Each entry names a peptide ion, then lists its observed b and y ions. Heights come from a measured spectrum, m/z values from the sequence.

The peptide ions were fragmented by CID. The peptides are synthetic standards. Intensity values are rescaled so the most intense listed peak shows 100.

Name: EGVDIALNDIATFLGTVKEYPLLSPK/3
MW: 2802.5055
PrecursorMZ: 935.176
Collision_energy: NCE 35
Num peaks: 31
401.167 2 b4
409.245 1 y7++
514.251 3 b5
557.366 1 y5
585.288 3 b6
637.871 3 y11++
654.419 2 y6
666.382 3 y12++
698.372 3 b7
722.924 2 y13++
796.458 2 y14++
812.415 2 b8
817.482 3 y7
846.982 3 y15++
882.501 10 y16++
927.442 2 b9
996.556 12 y18++
1040.526 3 b10
1053.578 50 y19++
1074.619 3 y9
1075.554 1 b20++
1110.120 57 y20++
1111.563 18 b11
1124.081 3 b21++
1145.638 100 y21++
1173.688 2 y10
1202.180 15 y22++
1259.694 23 y23++
1274.735 2 y11
1280.681 2 b24++
1331.757 1 y12

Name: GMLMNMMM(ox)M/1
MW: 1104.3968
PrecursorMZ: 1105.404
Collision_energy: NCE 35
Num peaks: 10
428.134 16 y3
433.194 2 b4
547.237 5 b5
559.175 18 y4
673.218 33 y5
678.277 29 b6
804.258 31 y6
809.318 33 b7
917.342 43 y7
956.353 100 b8

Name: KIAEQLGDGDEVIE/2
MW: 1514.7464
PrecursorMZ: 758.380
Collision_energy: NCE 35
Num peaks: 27
242.186 2 b2
261.145 18 y2
313.223 3 b3
360.213 3 y3
442.266 17 b4
489.255 2 y4
514.256 5 b10++
570.325 14 b5
578.778 6 b11++
628.312 70 b12++
661.304 9 y6
683.409 23 b6
684.854 100 b13++
740.430 30 b7
776.331 2 y7
833.352 18 y8
855.457 13 b8
912.479 2 b9
946.436 7 y9
1027.505 5 b10
1074.495 6 y10
1156.548 11 b11
1203.538 3 y11
1255.616 89 b12
1274.575 2 y12
1368.701 9 b13
1387.659 1 y13

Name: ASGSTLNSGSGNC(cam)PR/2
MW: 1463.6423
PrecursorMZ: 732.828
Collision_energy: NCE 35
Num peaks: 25
272.172 20 y2
303.130 1 b4
404.178 2 b5
432.202 27 y3
517.262 11 b6
531.243 2 y10++
546.245 9 y4
581.767 6 y11++
603.267 34 y5
625.283 7 y12++
631.305 14 b7
653.794 27 y13++
690.299 20 y6
697.310 17 y14++
718.337 11 b8
747.320 61 y7
775.358 3 b9
834.352 73 y8
862.390 5 b10
919.412 2 b11
948.395 100 y9
1033.454 12 b12
1061.479 28 y10
1162.527 12 y11
1193.485 11 b13

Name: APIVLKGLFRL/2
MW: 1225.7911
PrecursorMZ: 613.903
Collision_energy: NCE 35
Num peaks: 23
282.181 15 b3
288.203 3 y2
311.718 3 b6++
367.240 6 y6++
381.250 31 b4
396.771 3 b8++
423.782 13 y7++
435.271 13 y3
470.305 3 b9++
473.316 19 y8++
494.334 27 b5
529.858 18 y9++
548.355 53 y4
578.384 32 y10++
605.377 100 y5
622.429 5 b6
679.450 5 b7
733.472 85 y6
792.534 6 b8
846.556 69 y7
939.603 3 b9
945.624 40 y8
1058.708 11 y9

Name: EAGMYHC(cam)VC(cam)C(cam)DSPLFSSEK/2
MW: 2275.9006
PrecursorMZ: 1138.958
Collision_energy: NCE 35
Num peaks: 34
363.187 4 y3
450.219 15 y4
552.212 2 b5
597.288 20 y5
689.271 12 b6
710.372 4 y6
794.826 1 y13++
807.425 35 y7
840.817 3 b14++
849.302 14 b7
863.355 38 y14++
894.457 100 y8
914.352 4 b15++
944.887 23 y15++
948.370 23 b8
957.868 2 b16++
1009.484 12 y9
1010.407 11 y16++
1038.918 37 y17++
1065.905 5 b18++
1074.436 26 y18++
1108.401 12 b9
1169.514 18 y10
1268.432 5 b10
1329.545 54 y11
1383.458 43 b11
1428.613 26 y12
1470.490 15 b12
1588.644 48 y13
1680.627 12 b14
1725.703 15 y14
1827.696 14 b15
1888.766 2 y15
1914.728 3 b16

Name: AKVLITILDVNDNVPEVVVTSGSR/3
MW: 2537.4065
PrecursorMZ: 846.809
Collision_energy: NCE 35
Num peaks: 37
319.172 2 y3
406.204 5 y4
412.292 1 b4
507.252 14 y5
515.780 46 y10++
525.376 6 b5
565.314 2 y11++
606.321 16 y6
626.424 3 b6
648.382 4 b12++
705.389 19 y7
736.871 2 y14++
739.508 5 b7
754.938 33 b14++
786.405 3 y15++
803.464 4 b15++
804.457 11 y8
852.592 2 b8
900.460 7 y17++
917.520 5 b17++
933.500 4 y9
957.002 3 y18++
967.054 4 b18++
967.619 7 b9
1007.526 6 y19++
1016.588 5 b19++
1030.553 100 y10
1064.068 2 y20++
1066.687 4 b10
1110.628 4 b21++
1120.610 2 y21++
1129.621 3 y11
1139.139 2 b22++
1170.145 2 y22++
1182.655 2 b23++
1409.800 2 b13
1508.868 19 b14